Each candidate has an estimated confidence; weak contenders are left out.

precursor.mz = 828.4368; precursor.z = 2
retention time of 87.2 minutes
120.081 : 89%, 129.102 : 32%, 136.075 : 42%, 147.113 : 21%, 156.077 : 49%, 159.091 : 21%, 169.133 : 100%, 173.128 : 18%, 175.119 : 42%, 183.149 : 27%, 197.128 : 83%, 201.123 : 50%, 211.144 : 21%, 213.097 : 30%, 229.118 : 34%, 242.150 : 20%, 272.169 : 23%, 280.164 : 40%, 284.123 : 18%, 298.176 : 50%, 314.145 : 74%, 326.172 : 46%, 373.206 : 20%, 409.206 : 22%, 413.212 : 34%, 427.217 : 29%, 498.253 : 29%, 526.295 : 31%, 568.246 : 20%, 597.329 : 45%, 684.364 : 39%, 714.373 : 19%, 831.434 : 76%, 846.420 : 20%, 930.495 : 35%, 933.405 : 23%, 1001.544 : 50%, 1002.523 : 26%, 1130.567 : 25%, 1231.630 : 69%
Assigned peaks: immonium F (120.081); y1 (156.077); PV-CO internal (169.133); LP-CO internal (183.149); PV internal (197.128); a2 (201.123); LP internal (211.144); y2 (213.097); b2 (229.118); a3 (298.176); y3 (314.145); b3 (326.172); y4 (413.212); PVTE internal (427.217); PVTEA internal (498.253); y6 (597.329); y7 (684.364); y14^2+ (714.373); y8 (831.434); y9 (930.495); y10 (1001.544); b11 (1130.567); y12 (1231.630)
Call: DLPVTEAVFSALVTGH (prob. 0.99)
Precursor mass error: +1.5 ppm; Intensity explained: 72%; Cleavages seen: 13 of 15; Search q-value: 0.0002; Protein: Leucine-rich PPR motif-containing protein, mitochondrial (LRPPRC, A0AAA9SR44); Residues: 228-243; Taxon: Bos taurus; Stretches of unproven order: D1-L2, T5-E6

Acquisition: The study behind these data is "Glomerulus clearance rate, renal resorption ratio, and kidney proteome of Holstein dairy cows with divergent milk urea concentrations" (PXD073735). The analysed material came from Bos taurus. Sample details: strain: German Holstein; material: kidney cortex and medulla; medium: total mixed ration, 15% crude protein. Protein digestion was performed with trypsin. The experiment used Q Exactive HF as its mass spectrometer.